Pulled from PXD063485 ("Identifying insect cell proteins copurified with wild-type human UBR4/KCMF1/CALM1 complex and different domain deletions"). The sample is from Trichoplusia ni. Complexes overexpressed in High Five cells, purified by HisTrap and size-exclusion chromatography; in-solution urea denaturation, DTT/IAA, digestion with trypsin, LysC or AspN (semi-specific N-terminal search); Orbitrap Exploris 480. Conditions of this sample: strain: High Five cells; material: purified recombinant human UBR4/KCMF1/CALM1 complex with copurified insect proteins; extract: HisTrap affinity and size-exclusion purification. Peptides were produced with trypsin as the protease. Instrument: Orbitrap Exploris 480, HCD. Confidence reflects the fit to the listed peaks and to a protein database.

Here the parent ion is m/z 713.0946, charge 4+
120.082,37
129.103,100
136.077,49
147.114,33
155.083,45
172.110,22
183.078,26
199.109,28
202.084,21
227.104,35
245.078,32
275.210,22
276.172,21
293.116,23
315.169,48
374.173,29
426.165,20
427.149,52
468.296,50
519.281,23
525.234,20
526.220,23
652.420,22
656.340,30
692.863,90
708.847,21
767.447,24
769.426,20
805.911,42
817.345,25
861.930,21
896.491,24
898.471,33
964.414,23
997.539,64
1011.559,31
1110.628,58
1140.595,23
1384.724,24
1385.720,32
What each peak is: 147.114 -> y1 +K | 275.210 -> y2 +K | 519.281 -> y4 +DE | 656.340 -> y5 +H | 769.426 -> y6 +L | 898.471 -> y7 +E | 1011.559 -> y8 +L | 1140.595 -> y9 +E | 1384.724 -> y11 +PF | 692.863 -> y11²⁺ | 805.911 -> y13²⁺ +PE | 129.103 -> y1-H2O | 861.930 -> y14-NH3²⁺ | 183.078 -> b2-NH3 | 426.165 -> b4-H2O | 427.149 -> b4-NH3 | 525.234 -> b5-H2O | 526.220 -> b5-NH3 | 817.345 -> b7-H2O | 964.414 -> b8-H2O | 172.110 -> a2 | 708.847 -> precursor-NH3⁴⁺ | 199.109 -> int. EP-CO | 227.104 -> int. EP | 245.078 -> int. ED | 276.172 -> int. FK | 293.116 -> int. YE | 374.173 -> int. EPF | 120.082 -> Imm-F | 136.077 -> Imm-Y | 1385.720 -> y11 13C
Sequence: QAEDVYEFKEPEPFELELHDEKK - very likely
Formula: C129H189N29O44
Calculated monoisotopic mass: 2848.3443 Da
Mass error: +1.7 ppm
Share of listed intensity explained: 74%
Protein match: AT-rich interactive domain-containing protein 4A isoform X2 (LOC113504862, A0A7E5WQX1)
Position in protein: 890-912
Protein's organism: Trichoplusia ni
Observed mass: 2848.349 Da